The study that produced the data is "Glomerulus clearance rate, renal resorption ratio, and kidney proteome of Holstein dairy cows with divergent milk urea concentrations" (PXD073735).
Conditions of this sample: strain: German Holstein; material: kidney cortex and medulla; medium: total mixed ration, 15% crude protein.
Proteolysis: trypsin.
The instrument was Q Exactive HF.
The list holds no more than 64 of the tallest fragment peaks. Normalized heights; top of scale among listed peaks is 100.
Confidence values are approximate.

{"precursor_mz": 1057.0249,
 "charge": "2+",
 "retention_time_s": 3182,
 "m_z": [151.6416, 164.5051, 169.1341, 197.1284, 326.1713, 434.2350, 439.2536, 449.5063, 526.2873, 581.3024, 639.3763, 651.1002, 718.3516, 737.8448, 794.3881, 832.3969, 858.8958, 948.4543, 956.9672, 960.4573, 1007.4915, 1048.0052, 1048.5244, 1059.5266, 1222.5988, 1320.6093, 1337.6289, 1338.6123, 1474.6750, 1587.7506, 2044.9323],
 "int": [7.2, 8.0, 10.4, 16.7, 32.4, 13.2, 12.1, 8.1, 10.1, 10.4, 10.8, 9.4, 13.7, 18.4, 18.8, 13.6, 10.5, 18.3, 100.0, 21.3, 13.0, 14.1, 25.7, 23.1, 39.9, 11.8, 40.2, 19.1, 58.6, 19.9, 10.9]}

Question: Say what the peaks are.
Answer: 434.2350 [y4], 581.3024 [y5], 718.3516 [y6], 832.3969 [y7], 960.4573 [y8], 1059.5266 [y9], 1222.5988 [y10], 1337.6289 [y11], 1474.6750 [y12], 737.8448 [y12++], 1587.7506 [y13], 794.3881 [y13++], 858.8958 [y14++], 956.9672 [y16++], 1007.4915 [y17++], 526.2873 [b5], 639.3763 [b6], 1320.6093 [y11-NH3], 948.4543 [y16-NH3++], 1048.0052 [precursor-H2O++], 1048.5244 [precursor-NH3++], 169.1341 [int. PV-CO], 197.1284 [int. PV], 326.1713 [int. PVE], 439.2536 [int. PVEL]

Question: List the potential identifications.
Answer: {"VTPVELHDYVQNHFTSAR": 0.99}

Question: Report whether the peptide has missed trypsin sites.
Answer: Count: 0.